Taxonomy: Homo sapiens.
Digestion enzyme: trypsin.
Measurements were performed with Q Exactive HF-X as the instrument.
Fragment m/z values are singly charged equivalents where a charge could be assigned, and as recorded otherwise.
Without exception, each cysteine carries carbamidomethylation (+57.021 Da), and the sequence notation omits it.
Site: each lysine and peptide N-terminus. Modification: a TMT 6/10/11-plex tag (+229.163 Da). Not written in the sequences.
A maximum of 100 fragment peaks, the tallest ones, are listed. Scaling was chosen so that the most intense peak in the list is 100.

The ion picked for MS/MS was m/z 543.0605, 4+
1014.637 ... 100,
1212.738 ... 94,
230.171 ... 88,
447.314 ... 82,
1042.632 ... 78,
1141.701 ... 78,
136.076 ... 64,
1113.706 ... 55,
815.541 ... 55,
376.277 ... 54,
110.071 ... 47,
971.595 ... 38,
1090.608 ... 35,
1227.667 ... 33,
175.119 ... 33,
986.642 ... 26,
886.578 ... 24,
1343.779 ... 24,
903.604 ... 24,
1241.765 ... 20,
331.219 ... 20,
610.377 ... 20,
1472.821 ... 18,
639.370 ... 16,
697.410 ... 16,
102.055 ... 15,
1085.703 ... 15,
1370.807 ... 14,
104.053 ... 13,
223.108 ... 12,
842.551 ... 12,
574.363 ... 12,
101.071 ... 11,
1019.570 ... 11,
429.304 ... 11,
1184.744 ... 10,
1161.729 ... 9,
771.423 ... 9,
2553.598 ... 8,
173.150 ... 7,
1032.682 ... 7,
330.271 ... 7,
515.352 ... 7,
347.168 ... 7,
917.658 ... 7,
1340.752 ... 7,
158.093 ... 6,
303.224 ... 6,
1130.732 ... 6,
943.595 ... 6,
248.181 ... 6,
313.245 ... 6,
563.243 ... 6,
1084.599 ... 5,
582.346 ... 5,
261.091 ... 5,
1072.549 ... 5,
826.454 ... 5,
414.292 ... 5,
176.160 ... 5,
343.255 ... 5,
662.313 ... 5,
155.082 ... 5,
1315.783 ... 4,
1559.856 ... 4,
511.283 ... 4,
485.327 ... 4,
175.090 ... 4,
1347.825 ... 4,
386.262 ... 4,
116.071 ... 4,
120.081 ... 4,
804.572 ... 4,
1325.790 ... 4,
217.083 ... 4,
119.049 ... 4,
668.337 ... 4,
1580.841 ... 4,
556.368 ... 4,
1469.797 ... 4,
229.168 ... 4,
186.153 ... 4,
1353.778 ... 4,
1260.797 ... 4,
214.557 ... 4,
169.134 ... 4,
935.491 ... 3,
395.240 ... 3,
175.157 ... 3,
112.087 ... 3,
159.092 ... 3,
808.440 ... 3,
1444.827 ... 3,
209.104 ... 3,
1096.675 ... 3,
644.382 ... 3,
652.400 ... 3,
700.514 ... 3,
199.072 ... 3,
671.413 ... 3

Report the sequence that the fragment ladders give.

Precursor neutral mass is 2168.213 Da (m/z 543.0605, charge state 4+).

The y series is read from the C-terminus and starts from water plus a proton (19.018):
y1 376.277: +357.259 = K(+229.16)
y2 447.314: +71.037 = A
y3 610.377: +163.063 = Y
y4 697.410: +87.033 = S
y5 826.454: +129.044 = E
Difference between MH+ and the last y ion: 1342.77 = an unresolved gap

From a start of one proton (1.007), the b ions read from the N-terminal end:
b1 331.219: +330.212 = T with the terminal +229.16
b ion 842.551: +511.332 = an unresolved gap
b ion 971.595: +129.044 = E
b ion 1042.632: +71.037 = A
b ion 1141.701: +99.069 = V
b ion 1212.738: +71.037 = A
b ion 1343.779: +131.041 = M
b ion 1472.821: +129.042 = E
b ion 1559.856: +87.035 = S
Step from the final b ion to the whole peptide (MH+ - H2O): 591.35 = an unresolved gap

From these steps alone: T<511.332>EAVAMESYAK.

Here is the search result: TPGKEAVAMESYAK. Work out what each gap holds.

511.332 = PGK[TMT6plex] (calculated 511.332)
Total: 2168.212 Da calculated, 2168.213 Da from the precursor.

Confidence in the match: 0.99
Peak assignments:
1014.637  a6
1212.738  b8
230.171  intact tag
447.314  y2
1042.632  b6
1141.701  b7
136.076  Y immonium
1113.706  a7
376.277  y1
971.595  b5
1343.779  b9
331.219  b1
610.377  y3
1472.821  b10
697.410  y4
102.055  E immonium
104.053  M immonium
842.551  b4
429.304  y2-H2O
1184.744  a8
771.423  b11-H2O++
303.224  a1
943.595  a5
261.091  internal ME
826.454  y5
155.082  internal PG
1315.783  a9
1559.856  b11
217.083  internal ES
808.440  y5-H2O
1444.827  a10
199.072  internal ES-H2O